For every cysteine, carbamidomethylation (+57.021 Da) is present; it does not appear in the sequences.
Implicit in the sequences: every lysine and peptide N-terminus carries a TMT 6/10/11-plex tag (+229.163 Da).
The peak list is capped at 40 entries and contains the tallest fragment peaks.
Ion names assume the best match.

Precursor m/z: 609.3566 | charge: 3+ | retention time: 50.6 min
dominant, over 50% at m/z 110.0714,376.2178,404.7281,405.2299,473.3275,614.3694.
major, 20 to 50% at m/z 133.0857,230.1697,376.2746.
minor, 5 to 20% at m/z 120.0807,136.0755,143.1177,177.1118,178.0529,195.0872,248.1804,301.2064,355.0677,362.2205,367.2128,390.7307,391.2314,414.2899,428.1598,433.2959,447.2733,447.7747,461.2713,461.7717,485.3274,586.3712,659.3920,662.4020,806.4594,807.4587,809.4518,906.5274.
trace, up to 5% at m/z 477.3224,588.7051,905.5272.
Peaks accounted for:
mz,ion
110.0714,immonium H
120.0807,immonium F
195.0872,int HG
230.1697,tag ion
301.2064,b1+
367.2128,b5-H2O++
376.2178,b5++
376.2746,y1+
404.7281,b6++
414.2899,b2+
461.2713,b7++
473.3275,y2+
485.3274,b3+
586.3712,a4+
614.3694,b4+
659.3920,y4+
806.4594,y5+
905.5272,y6+
Suggested sequence: ALAEHGIVFGEPK [99%]
Modified residues: only the fixed ones | Elemental formula: C79[13C]8H138N18[15N]2O22 | Theoretical neutral mass: 1825.0504 Da | Precursor error: -1.3 ppm | Matched intensity: 64% | Bonds covered: 11 of 12 | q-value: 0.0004 | Stretches of unproven order: G10-E11

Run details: Cleaved with trypsin.